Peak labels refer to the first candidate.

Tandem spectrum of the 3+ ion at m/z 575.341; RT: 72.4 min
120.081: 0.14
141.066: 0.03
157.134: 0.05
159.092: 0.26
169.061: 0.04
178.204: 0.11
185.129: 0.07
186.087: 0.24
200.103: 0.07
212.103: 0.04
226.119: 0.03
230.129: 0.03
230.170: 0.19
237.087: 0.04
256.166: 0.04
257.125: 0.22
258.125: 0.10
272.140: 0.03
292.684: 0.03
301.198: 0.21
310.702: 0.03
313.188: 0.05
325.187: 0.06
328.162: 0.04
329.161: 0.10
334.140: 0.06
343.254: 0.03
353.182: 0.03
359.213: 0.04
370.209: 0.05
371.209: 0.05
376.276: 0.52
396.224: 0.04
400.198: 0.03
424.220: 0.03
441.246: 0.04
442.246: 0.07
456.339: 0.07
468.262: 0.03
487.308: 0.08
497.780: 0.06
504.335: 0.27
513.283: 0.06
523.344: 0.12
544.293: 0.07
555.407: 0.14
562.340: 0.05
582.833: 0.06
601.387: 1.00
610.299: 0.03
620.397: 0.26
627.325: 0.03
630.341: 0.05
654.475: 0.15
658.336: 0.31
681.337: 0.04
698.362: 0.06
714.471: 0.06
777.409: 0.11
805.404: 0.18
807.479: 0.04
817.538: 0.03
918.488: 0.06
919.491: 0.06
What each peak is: internal-AI-CO = 157.134 | imm. W = 159.092 | b2-NH3 = 169.061 | internal-AI = 185.129 | b2 = 186.087 | internal-AQ = 200.103 | internal-PQ = 226.119 | internal-AW-CO = 230.129 | tag ion = 230.170 | internal-AIA = 256.166 | b3 = 257.125 | internal-AW = 258.125 | y3-NH3^2 = 292.684 | y3^2 = 301.198 | internal-LAQ = 313.188 | internal-AWA = 329.161 | b4-NH3 = 353.182 | b4 = 370.209 | internal-IAW = 371.209 | y1 = 376.276 | b5-NH3 = 424.220 | b5 = 441.246 | internal-AIAW = 442.246 | y2-NH3 = 487.308 | y2 = 504.335 | y3 = 601.387 | b6-NH3 = 610.299 | b6 = 627.325 | b7-NH3 = 681.337 | b7 = 698.362 | y4 = 714.471
Peptide: ANAIAWALAQIPQK[TMT6plex] (confidence 0.99)
PTMs: a TMT 6/10/11-plex tag on K14 | Monoisotopic mass: 1722.9984 Da | Explained intensity: 61% | Bonds covered: 10 of 13 | Measured neutral mass: 1723.001 Da

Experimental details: Sampled organism(s): Mus musculus. Sample details: run type: fraction series; material: liver; genotype: Hlcs floxed; time: 24 h fasted; tmt mix: eGFP-injected control and iCre-injected Hlcs liver knockout; fraction: 12. Protein digestion was performed with trypsin. Note that the data were acquired on Orbitrap Fusion Lumos with HCD fragmentation.